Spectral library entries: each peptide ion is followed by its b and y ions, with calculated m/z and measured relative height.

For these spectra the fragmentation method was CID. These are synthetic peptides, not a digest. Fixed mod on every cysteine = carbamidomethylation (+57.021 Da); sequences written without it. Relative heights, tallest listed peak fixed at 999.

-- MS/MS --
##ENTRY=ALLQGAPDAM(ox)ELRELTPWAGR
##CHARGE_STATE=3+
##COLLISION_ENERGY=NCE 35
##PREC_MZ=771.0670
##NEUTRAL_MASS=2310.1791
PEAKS
298.213;30 b3,
426.271;70 b4,
483.293;20 b5,
543.296;20 y9^2,
554.330;100 b6,
586.310;70 y5,
599.838;20 y10^2,
687.357;50 y6,
756.380;30 b14^2,
800.441;10 y7,
812.922;40 b15^2,
863.446;40 b16^2,
879.436;999 y15^2,
911.972;20 b17^2,
914.954;190 y16^2,
943.465;939 y17^2,
1007.494;360 y18^2,
1064.036;90 y19^2

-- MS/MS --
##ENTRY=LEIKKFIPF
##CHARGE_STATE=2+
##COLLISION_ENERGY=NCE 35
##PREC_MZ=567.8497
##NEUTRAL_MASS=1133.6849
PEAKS
242.660;30 b4^2,
243.134;120 b2,
263.139;739 y2,
356.218;30 b3,
376.223;30 y3,
436.784;30 b7^2,
446.786;500 y7^2,
484.313;20 b4,
485.310;80 b8^2,
511.308;50 y8^2,
523.292;60 y4,
612.408;50 b5,
651.386;80 y5,
759.476;80 b6,
779.481;130 y6,
872.560;999 b7,
892.565;190 y7

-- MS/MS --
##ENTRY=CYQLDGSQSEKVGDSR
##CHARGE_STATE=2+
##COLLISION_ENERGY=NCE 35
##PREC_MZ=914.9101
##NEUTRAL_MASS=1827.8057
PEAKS
262.151;250 y2,
324.101;125 b2,
434.199;291 y4,
439.222;42 y8^2,
452.160;375 b3,
503.252;42 y9^2,
533.268;166 y5,
546.768;83 y10^2,
565.244;125 b4,
575.278;125 y11^2,
632.792;42 y12^2,
648.780;42 b11^2,
661.363;333 y6,
680.271;375 b5,
689.334;208 y13^2,
698.314;166 b12^2,
726.825;83 b13^2,
737.292;208 b6,
753.363;125 y14^2,
784.338;83 b14^2,
790.405;250 y7,
824.324;166 b7,
827.854;166 b15^2,
834.895;166 y15^2,
877.437;250 y8,
1005.496;83 y9,
1092.528;83 y10,
1149.549;999 y11,
1264.576;416 y12,
1296.552;83 b11,
1377.661;166 y13,
1395.621;291 b12,
1452.642;42 b13,
1505.719;83 y14,
1567.669;624 b14

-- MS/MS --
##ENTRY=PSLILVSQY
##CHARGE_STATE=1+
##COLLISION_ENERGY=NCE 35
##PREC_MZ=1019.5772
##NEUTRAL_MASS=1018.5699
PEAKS
298.176;50 b3,
397.172;40 y3,
411.260;240 b4,
496.240;160 y4,
524.344;539 b5,
609.324;130 y5,
623.413;999 b6,
710.445;280 b7,
722.408;70 y6,
835.492;20 y7,
838.503;490 b8

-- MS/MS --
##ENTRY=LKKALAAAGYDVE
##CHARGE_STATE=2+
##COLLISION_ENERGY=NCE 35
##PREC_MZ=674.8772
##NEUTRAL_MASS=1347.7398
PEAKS
242.186;30 b2,
247.129;90 y2,
313.223;10 b6^2,
362.156;20 y3,
370.281;30 b3,
384.261;20 b8^2,
412.771;20 b9^2,
441.318;50 b4,
494.303;40 b10^2,
525.219;50 y4,
551.816;569 b11^2,
554.402;140 b5,
582.241;90 y5,
601.351;999 b12^2,
618.335;110 y12^2,
625.440;310 b6,
653.278;160 y6,
696.477;230 b7,
724.315;110 y7,
767.514;290 b8,
795.352;110 y8,
824.535;60 b9,
908.436;30 y9,
979.473;30 y10,
987.599;140 b10,
1102.625;260 b11,
1107.568;140 y11,
1201.694;30 b12

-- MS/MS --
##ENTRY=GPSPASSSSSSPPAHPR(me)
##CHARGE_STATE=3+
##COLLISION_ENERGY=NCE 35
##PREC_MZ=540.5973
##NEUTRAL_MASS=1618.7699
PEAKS
155.081;10 b2,
212.127;10 y3^2,
242.114;90 b3,
286.187;40 y2,
296.172;40 y5^2,
344.698;390 y6^2,
388.214;40 y7^2,
410.203;30 b5,
423.246;20 y3,
431.730;20 y8^2,
475.246;40 y9^2,
494.283;20 y4,
497.235;50 b6,
518.762;130 y10^2,
562.278;80 y11^2,
584.267;20 b7,
591.336;120 y5,
605.794;200 y12^2,
641.313;70 y13^2,
667.802;20 b15^2,
688.389;110 y6,
689.839;999 y14^2,
733.355;390 y15^2,
775.421;10 y7,
845.364;10 b10,
932.396;50 b11

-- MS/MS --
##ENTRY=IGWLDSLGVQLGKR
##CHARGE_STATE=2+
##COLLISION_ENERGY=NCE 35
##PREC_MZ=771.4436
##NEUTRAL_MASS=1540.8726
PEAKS
303.214;10 y2,
357.192;180 b3,
360.235;90 y3,
470.276;60 b4,
473.319;120 y4,
479.296;50 y9^2,
536.809;60 y10^2,
585.303;200 b5,
593.351;180 y11^2,
601.378;290 y5,
672.335;90 b6,
684.388;30 b13^2,
686.391;290 y12^2,
700.446;200 y6,
714.902;260 y13^2,
757.468;999 y7,
785.419;50 b7,
842.441;40 b8,
870.552;250 y8,
941.509;80 b9,
957.584;679 y9,
1069.568;40 b10,
1072.611;579 y10,
1182.652;50 b11,
1185.695;170 y11,
1239.673;20 b12,
1367.768;40 b13

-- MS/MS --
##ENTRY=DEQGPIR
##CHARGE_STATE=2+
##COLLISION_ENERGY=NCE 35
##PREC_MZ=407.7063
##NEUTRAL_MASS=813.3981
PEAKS
175.119;100 y1,
245.077;519 b2,
285.672;270 y5^2,
288.203;20 y2,
350.193;40 y6^2,
373.135;320 b3,
385.256;160 y3,
430.157;90 b4,
442.277;999 y4,
570.336;719 y5,
640.294;40 b6